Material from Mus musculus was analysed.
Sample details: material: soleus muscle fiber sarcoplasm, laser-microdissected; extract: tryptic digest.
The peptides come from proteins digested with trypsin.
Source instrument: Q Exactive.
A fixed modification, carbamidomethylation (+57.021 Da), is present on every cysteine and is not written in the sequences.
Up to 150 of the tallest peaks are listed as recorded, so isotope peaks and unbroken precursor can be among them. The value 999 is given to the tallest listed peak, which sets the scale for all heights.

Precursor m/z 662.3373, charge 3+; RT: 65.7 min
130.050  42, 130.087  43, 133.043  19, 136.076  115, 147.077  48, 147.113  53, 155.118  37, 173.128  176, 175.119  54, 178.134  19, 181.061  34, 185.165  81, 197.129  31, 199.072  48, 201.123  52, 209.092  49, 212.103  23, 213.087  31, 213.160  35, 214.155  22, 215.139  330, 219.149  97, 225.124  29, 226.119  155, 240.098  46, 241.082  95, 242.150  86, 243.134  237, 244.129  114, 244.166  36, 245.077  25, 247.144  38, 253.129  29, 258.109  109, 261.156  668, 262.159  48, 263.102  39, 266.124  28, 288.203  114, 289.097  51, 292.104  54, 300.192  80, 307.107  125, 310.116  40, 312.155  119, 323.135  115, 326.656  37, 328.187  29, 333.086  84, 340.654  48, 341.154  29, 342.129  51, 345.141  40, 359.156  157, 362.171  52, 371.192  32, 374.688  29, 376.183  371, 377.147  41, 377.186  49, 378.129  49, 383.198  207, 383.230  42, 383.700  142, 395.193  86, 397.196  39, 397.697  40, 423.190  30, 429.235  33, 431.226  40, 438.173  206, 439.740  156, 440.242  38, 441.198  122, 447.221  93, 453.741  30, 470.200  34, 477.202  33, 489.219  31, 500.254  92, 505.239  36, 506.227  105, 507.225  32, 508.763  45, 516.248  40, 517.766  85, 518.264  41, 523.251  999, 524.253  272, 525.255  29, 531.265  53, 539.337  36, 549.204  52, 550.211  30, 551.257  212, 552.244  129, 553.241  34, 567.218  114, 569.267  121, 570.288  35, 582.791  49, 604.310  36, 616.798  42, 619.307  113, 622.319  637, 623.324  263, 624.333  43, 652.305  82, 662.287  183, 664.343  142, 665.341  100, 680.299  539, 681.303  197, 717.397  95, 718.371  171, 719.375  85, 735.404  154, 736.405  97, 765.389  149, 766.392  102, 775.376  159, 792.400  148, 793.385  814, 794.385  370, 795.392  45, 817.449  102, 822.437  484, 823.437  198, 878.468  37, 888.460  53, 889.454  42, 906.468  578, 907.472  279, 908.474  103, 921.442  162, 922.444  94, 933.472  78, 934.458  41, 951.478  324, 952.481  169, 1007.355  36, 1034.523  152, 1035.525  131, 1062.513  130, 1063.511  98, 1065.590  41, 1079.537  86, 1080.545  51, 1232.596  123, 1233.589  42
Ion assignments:
y1 +K	147.113
y2 +N	261.156
y3 +D	376.183
y4 +F	523.251
y5 +V	622.319
y6 +L	735.404
y7 +S	822.437
y8 +E	951.478
y9 +Q	1079.537
b2 +LE	243.134
b5 +GDH	552.244
b6 +Q	680.299
b6 2+	340.654
b7 +L	793.385
b7 2+	397.196
b8 +L	906.468
b8 2+	453.741
b9 +Q	1034.523
b9 2+	517.766
y1-NH3	130.087
y2-NH3	244.129
y3-NH3	359.156
y4-H2O	505.239
y4-NH3	506.227
y5-H2O	604.310
y6-NH3	718.371
y8-H2O	933.472
y8-NH3	934.458
y9-NH3	1062.513
y9-H2O 2+	531.265
b2-H2O	225.124
b7-H2O	775.376
b8-H2O	888.460
b9-H2O 2+	508.763
b11-H2O	1232.596
b11-H2O 2+	616.798
a2	215.139
a6	652.305
a7	765.389
a8	878.468
internal SL-CO	173.128
internal LV-CO	185.165
internal SL	201.123
internal LV	213.160
internal QL-CO	214.155
internal VF-CO	219.149
internal QE-H2O	240.098
internal QL	242.150
internal VF	247.144
internal QE	258.109
internal FD	263.102
internal HQ	266.124
internal SLV	300.192
internal GDH	310.116
internal QES	345.141
internal VFD	362.171
internal LQE	371.192
internal FDN	377.147
internal ESLV	429.235
internal GDHQ	438.173
y2 13C	262.159
b6 2+ 13C	341.154
y3 13C	377.186
b7 2+ 13C	397.697
b9 2+ 13C	518.264
y4 13C	524.253
y4 13C2	525.255
y5 13C	623.324
b6 13C	681.303
y6-NH3 13C	719.375
y6 13C	736.405
a7 13C	766.392
b7 13C	794.385
b7 13C2	795.392
y7 13C	823.437
b8 13C	907.472
b8 13C2	908.474
y8 13C	952.481
b9 13C	1035.525
y9-NH3 13C	1063.511
y9 13C	1080.545
b11-H2O 13C	1233.589
Hits:
* LEGDHQLLQESLVFDNK: almost certain
Molecular formula: C87H137N23O30; Mass error: -0.1 ppm; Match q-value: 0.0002; Protein: Alpha-actinin-3 (Actn3, O88990); Position in protein: 701-717; Protein's organism: Mus musculus; Neutral mass: 1983.990 Da